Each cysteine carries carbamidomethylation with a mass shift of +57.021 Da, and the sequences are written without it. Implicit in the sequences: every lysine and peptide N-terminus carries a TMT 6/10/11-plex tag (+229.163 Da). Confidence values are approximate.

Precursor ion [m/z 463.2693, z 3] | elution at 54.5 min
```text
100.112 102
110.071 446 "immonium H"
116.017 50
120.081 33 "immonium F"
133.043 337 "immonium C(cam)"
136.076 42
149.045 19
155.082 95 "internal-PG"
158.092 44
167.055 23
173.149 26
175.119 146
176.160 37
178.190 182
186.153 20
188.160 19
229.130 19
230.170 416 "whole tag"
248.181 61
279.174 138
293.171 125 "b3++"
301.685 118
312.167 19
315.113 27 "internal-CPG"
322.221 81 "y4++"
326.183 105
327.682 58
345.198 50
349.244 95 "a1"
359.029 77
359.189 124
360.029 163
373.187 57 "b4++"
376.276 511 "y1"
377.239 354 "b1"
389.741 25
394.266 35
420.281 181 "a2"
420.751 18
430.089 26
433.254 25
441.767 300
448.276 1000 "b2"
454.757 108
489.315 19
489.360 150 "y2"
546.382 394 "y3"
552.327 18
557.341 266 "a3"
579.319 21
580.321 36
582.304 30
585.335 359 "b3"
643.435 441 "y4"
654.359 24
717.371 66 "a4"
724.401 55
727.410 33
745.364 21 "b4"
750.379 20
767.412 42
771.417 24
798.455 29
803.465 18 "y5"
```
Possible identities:
1) FAHCPGIK, probability 0.99
Formula: C58[13C]8H104N14[15N]2O14S; Calculated monoisotopic mass: 1386.7848 Da; Error: +0.9 ppm; Bonds covered: 7 of 7; From protein: 2-oxoisovalerate dehydrogenase subunit beta, mitochondrial (BCKDHB, P21953); Location: 204-211; Taxon: Homo sapiens; Precursor neutral mass: 1386.786 Da

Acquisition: The biological material was derived from Homo sapiens. Peptides were produced with trypsin as the protease. Fragmentation was carried out by HCD, with Q Exactive as the instrument.